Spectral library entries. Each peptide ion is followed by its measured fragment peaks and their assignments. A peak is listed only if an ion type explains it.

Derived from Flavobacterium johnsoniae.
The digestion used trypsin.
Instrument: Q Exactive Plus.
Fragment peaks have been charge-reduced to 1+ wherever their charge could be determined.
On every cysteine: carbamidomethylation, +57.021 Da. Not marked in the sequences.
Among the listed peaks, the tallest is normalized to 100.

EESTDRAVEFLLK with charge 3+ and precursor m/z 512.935
120.081(100) [imm. F]  639.856(30) [y11++]  260.196(28) [y2+]  129.102(25) [y1-H2O+]  147.113(23) [y1+]  1191.671(19) [y10+]  130.086(17) [y1-NH3+]  1090.624(16) [y9+]  241.081(11) [b2-H2O+]  233.164(10) [internal-FL-CO]
700.284(7) [b6-H2O+]  649.387(7) [y5+]  261.158(6) [internal-FL]  520.348(5) [y4+]  231.096(4) [a2+]
Certainty: 99%

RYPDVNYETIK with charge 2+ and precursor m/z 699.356
147.113(100) [y1+]  129.103(85) [y1-H2O+]  130.087(54) [y1-NH3+]  1037.460(43) [b8+]  136.076(39) [imm. Y]  1251.594(36) [b10+]  745.366(34) [b6+]  1120.495(28) [b9-H2O+]  1138.520(27) [b9+]  532.250(22) [b4+]
260.197(21) [y2+]  361.246(20) [y3+]  866.457(13) [y7+]  1223.602(13) [y10-H2O+]  569.762(11) [b9++]  454.717(9) [b7++]  908.428(9) [b7+]
Certainty: 99%

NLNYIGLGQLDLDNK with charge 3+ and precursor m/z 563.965
717.378(100) [y6+]  604.293(95) [y5+]  200.139(87) [a2+]  129.102(86) [y1-H2O+]  136.075(72) [imm. Y]  228.134(54) [b2+]  489.269(54) [y4+]  261.156(51) [y2+]  147.112(46) [y1+]  186.087(42) [internal-GQ]
376.182(39) [y3+]  143.118(38) [internal-IG-CO]  505.238(36) [b4+]  658.322(32) [b6-NH3+]  130.086(28) [y1-NH3+]  391.200(23) [internal-LNY]  171.113(22) [internal-IG]  342.177(21) [b3+]  675.346(16) [b6+]  771.407(15) [b7-NH3+]
Certainty: 99%

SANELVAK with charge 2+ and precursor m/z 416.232
72.082(100) [imm. V]  131.082(50) [a2+]  129.102(25) [y1-H2O+]  159.076(24) [b2+]  86.097(23) [imm. L/I]  673.389(20) [y6+]  84.081(19) [imm. K-NH3]  357.179(16) [internal-NEL]  60.045(14) [a1+]  84.045(13) [imm. E-H2O]
147.113(12) [y1+]  87.056(10) [imm. N]  218.150(10) [y2+]  130.086(7) [y1-NH3+]  317.219(7) [y3+]  102.056(5) [imm. E]  559.343(4) [y5+]  656.359(4) [y6-NH3+]
Certainty: 99%

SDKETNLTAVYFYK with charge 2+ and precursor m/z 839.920
1678.828(100) [precursor+]  129.102(98) [y1-H2O+]  891.461(59) [y7+]  1219.631(41) [y10+]  136.075(40) [imm. Y]  310.176(31) [y2+]  147.112(27) [y1+]  457.244(27) [y3+]  460.202(24) [b4+]  620.305(24) [y4+]
1118.576(23) [y9+]  1059.529(22) [b10+]  790.413(18) [y6+]  1004.549(15) [y8+]  120.081(14) [imm. F]  1348.678(13) [y11+]
Certainty: 99%